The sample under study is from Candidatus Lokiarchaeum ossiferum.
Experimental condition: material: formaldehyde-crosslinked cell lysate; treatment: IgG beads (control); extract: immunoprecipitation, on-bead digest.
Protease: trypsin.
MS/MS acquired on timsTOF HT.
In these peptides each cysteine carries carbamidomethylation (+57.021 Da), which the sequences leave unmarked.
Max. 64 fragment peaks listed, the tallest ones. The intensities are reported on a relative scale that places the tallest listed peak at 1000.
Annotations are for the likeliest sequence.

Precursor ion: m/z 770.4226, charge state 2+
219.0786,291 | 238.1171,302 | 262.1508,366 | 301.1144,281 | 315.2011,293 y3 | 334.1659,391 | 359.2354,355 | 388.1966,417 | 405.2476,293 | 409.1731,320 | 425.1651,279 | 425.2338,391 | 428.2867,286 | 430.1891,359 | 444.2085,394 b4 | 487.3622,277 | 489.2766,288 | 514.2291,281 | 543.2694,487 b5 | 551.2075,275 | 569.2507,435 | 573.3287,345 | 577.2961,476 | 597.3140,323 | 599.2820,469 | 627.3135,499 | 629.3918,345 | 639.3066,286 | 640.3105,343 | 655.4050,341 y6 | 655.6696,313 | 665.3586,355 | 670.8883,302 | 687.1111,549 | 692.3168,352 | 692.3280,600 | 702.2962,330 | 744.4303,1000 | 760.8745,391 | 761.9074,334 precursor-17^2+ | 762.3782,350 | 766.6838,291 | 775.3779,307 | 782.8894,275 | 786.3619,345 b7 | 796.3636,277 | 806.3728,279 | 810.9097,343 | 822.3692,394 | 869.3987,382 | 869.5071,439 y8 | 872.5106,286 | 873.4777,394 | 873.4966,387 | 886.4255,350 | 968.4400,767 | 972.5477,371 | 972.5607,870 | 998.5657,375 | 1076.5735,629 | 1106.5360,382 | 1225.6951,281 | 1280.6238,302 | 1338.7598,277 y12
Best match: NSLEVQDVLLNPAK, probable, 90%
Modifications: none; Precursor error: +0.1 ppm; Cleavages seen: 7 of 13; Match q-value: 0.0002; Taxon: Candidatus Lokiarchaeum; Order not fixed by the main ion series: N1-S2, L3-E4, L9-N11, P12-K14